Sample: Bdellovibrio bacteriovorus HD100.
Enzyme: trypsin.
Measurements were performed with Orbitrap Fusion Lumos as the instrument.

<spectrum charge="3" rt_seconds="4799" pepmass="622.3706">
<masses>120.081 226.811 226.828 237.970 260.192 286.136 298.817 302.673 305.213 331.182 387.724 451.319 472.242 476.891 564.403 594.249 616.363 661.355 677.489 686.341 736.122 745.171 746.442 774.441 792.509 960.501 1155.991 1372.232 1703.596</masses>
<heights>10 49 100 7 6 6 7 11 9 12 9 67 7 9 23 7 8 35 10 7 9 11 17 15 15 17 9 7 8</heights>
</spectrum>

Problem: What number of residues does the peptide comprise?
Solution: Length: 12 residues.

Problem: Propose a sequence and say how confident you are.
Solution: (tmtpro)-ANNGIEGIDLLK(tmtpro) 0.99

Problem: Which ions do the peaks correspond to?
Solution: 451.319 y(1), 564.403 y(2), 677.489 y(3), 792.509 y(4), 661.355 b(4), 774.441 b(5), 960.501 b(7), 746.442 a(5), 616.363 precursor-H2O^3+, 286.136 internal GID, 305.213 whole tag

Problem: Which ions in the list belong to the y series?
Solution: y1, y2, y3 and y4.

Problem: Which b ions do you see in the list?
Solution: b4, b5 and b7.

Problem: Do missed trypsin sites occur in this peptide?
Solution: No.

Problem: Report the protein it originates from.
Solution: Putative response regulatory protein (Bd1347, Q6MNB3), residues 57 to 68.